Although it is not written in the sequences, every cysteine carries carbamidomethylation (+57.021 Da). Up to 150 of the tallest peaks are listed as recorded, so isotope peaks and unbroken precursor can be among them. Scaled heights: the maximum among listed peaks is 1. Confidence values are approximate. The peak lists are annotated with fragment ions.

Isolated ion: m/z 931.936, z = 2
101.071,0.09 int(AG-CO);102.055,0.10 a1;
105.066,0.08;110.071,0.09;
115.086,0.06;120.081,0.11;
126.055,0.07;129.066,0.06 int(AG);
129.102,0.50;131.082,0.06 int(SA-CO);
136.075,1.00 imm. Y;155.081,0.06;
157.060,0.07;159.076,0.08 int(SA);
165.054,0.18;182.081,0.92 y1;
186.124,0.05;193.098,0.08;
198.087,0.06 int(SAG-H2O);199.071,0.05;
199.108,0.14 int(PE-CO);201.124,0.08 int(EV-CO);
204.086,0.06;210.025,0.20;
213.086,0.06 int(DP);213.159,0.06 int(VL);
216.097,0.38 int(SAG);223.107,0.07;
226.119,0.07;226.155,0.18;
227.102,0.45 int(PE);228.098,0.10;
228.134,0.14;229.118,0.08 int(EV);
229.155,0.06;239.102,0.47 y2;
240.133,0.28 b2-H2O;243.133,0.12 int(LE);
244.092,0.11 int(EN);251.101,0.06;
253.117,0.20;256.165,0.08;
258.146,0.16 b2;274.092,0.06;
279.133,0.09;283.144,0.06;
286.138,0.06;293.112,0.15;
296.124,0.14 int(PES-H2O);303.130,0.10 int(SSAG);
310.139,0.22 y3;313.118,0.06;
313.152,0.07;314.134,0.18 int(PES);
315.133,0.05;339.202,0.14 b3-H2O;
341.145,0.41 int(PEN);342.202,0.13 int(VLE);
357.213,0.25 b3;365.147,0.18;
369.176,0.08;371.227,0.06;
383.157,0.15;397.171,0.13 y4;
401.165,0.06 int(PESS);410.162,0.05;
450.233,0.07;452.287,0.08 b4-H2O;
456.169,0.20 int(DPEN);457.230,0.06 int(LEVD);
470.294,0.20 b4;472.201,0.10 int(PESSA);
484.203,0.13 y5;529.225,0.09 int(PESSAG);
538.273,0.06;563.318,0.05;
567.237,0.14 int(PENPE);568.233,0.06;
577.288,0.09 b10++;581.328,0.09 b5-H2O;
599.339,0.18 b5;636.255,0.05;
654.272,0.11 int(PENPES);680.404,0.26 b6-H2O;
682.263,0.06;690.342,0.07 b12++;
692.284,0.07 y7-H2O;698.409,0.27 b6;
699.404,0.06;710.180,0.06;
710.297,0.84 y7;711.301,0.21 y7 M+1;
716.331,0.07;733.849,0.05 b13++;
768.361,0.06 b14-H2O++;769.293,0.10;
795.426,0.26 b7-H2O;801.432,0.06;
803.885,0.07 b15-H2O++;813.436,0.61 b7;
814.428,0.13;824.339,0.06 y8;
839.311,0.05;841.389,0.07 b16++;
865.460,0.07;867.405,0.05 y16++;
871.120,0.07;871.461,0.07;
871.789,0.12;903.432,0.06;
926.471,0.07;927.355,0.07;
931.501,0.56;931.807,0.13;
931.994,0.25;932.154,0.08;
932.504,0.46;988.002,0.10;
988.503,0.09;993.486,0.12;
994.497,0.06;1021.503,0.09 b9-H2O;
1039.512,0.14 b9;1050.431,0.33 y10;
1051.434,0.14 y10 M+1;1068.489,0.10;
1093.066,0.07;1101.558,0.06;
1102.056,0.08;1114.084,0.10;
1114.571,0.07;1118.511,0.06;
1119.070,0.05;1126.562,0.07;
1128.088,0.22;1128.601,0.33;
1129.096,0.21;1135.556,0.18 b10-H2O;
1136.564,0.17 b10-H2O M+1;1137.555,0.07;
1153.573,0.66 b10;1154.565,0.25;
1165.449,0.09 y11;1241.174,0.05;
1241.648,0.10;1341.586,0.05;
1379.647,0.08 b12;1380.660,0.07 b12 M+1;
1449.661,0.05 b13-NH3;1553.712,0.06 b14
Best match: EKVLEVDPENPESSAGY, 0.99
PTMs: none
Elemental formula: C80H123N19O32
Bond coverage: 14 of 16
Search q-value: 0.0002
Protein's organism: Homo sapiens
Precursor neutral mass: 1861.857 Da
Residues the ladder does not order: P8-E9, P11-E12

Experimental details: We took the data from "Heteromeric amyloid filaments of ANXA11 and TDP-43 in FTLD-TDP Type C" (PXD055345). Sample: Homo sapiens. Sample conditions: material: prefrontal cortex, sarkosyl-insoluble filament extract; clinical group: FTLD-TDP type C; extract: sarkosyl-insoluble, chymotrypsin digest; fraction: 1. Peptides were generated by digestion with chymotrypsin. MS instrument: Q Exactive Plus | fragmentation: HCD.